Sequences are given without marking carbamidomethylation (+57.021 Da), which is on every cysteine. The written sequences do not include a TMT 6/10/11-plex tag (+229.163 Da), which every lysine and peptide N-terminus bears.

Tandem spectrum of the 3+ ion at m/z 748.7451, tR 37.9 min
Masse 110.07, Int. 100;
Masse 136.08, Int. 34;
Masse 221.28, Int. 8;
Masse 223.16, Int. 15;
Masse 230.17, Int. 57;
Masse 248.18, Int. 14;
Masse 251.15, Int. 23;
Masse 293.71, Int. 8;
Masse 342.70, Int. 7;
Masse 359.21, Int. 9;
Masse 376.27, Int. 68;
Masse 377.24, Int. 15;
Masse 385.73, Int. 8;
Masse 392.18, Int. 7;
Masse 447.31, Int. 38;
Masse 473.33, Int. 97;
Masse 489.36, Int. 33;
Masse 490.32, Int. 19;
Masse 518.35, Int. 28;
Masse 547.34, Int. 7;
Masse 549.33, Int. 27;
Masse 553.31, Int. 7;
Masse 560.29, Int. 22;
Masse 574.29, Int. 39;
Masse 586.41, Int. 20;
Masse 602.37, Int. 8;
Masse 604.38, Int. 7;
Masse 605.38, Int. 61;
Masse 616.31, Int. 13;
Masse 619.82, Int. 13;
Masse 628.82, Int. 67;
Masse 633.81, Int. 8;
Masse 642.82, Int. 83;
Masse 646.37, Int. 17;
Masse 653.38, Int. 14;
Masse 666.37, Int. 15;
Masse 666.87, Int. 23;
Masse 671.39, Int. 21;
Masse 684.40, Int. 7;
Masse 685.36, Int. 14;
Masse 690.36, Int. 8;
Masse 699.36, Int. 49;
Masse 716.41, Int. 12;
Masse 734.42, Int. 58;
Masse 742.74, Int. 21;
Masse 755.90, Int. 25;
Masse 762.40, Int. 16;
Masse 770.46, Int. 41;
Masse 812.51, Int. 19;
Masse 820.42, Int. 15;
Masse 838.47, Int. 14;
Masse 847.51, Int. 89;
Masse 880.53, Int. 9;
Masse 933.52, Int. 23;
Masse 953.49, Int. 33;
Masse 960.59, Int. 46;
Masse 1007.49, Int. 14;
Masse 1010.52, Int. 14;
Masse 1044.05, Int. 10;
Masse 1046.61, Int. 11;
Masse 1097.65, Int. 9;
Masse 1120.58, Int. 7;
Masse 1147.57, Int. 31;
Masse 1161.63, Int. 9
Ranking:
- FLYGQN(+0.98)GHHLLESAAK 0.99
Calculated monoisotopic mass: 2243.2104 Da | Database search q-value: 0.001 | Neutral mass: 2243.213 Da | Order taken from the database: G4-Q5
Peak identities: 110.07 imm(H), 847.51 y6+, 642.82 b9++, 376.27 y1+, 605.38 y4+, 734.42 y5+, 230.17 cleaved tag, 699.36 b10++, 960.59 y7+, 574.29 b8++, 447.31 y2+, 136.08 imm(Y), 953.49 b6+, 1147.57 b8+, 518.35 y3+, 549.33 y8++, 755.90 b11++, 251.15 internal HL, 742.74 prec-H2O+++, 490.32 b2+, 646.37 y10++, 820.42 b12++, 377.24 b1+, 223.16 internal HL-CO, 653.38 b3+, 838.47 b5+, 1010.52 b7+, 716.41 y5-H2O+, 1097.65 y8+, 633.81 b9-H2O++, 690.36 b10-H2O++

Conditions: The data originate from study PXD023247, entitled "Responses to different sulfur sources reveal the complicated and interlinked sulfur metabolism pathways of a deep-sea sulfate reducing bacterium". This one is from Oceanidesulfovibrio marinus. Sample details: run type: fraction series; strain: CS1; material: cells. The protein sample was treated with trypsin for digestion. Instrument: Q Exactive Plus (fragmentation by HCD).